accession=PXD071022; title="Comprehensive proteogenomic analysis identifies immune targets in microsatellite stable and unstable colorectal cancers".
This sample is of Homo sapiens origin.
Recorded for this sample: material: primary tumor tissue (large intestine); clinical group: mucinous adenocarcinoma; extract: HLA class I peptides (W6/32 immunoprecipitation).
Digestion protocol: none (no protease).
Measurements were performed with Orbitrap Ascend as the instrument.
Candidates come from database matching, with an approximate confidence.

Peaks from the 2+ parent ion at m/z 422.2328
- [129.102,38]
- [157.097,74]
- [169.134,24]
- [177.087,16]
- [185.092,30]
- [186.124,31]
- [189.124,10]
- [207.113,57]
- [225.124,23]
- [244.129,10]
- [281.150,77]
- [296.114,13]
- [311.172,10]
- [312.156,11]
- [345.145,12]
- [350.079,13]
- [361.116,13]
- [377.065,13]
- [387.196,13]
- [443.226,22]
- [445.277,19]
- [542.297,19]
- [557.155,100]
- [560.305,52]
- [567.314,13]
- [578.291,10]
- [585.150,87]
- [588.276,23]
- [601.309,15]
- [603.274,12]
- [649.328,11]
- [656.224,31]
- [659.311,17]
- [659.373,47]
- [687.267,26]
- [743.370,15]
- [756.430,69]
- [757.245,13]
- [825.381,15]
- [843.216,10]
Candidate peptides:
1. SPVDAGKAV, 99%
Mods: none; Elemental formula: C36H62N10O13; Monoisotopic mass: 842.4498 Da; Error: +1.5 ppm; Intensity explained: 30%; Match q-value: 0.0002; Protein's organism: Homo sapiens; Precursor neutral mass: 842.451 Da; Order taken from the database: A5-K7, A8-V9
Peak annotations:
- [129.102,38] [none]
- [157.097,74] [a2]
- [169.134,24] [none]
- [177.087,16] [none]
- [185.092,30] [b2]
- [186.124,31] [none]
- [189.124,10] [y2]
- [207.113,57] [none]
- [225.124,23] [none]
- [244.129,10] [none]
- [281.150,77] [none]
- [296.114,13] [none]
- [311.172,10] [none]
- [312.156,11] [internal PVD]
- [345.145,12] [none]
- [350.079,13] [none]
- [361.116,13] [none]
- [377.065,13] [none]
- [387.196,13] [none]
- [443.226,22] [none]
- [445.277,19] [y5]
- [542.297,19] [y6-H2O]
- [557.155,100] [none]
- [560.305,52] [y6]
- [567.314,13] [none]
- [578.291,10] [none]
- [585.150,87] [none]
- [588.276,23] [none]
- [601.309,15] [none]
- [603.274,12] [none]
- [649.328,11] [none]
- [656.224,31] [none]
- [659.311,17] [none]
- [659.373,47] [y7]
- [687.267,26] [none]
- [743.370,15] [none]
- [756.430,69] [y8]
- [757.245,13] [none]
- [825.381,15] [none]
- [843.216,10] [none]